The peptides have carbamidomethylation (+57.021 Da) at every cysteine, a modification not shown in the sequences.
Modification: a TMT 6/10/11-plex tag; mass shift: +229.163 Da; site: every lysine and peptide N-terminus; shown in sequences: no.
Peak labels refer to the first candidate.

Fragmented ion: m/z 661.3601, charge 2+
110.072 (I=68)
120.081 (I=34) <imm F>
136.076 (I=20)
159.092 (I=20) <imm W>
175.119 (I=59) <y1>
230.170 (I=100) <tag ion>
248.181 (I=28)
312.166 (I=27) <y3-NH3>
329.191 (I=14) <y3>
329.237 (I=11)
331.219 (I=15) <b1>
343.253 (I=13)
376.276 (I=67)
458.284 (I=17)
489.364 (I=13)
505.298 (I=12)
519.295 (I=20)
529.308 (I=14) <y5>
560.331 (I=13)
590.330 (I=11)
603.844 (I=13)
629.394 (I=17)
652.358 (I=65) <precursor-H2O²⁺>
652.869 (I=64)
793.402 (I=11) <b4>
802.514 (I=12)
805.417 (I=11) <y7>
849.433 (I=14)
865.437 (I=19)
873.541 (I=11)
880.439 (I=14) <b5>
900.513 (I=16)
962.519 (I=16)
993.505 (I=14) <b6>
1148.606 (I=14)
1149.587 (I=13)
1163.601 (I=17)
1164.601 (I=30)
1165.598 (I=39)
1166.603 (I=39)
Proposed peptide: TWFESIPGR, firm, 99%
Modified residues: only the fixed ones
Calculated monoisotopic mass: 1320.7029 Da
Error: +2.1 ppm
Matched intensity: 39%
Bonds covered: 6 of 8
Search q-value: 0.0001
Protein match: Mitochondrial ribonuclease P catalytic subunit (Prorp, B5DF07)
Location: 325-333
Taxon: Rattus norvegicus
Measured neutral mass: 1320.706 Da

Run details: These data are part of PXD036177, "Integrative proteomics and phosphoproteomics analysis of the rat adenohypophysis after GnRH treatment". Source species: Rattus norvegicus. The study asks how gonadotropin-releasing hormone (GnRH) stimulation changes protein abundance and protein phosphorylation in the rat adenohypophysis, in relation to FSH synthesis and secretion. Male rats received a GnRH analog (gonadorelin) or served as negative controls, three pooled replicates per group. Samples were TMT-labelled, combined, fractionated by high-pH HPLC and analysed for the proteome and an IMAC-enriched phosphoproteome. Conditions of this sample: material: adenohypophysis; multiplexed conditions: negative control and GnRH (gonadorelin) treated. Proteins were proteolysed with trypsin. Fragmentation: HCD; instrument: Q Exactive HF.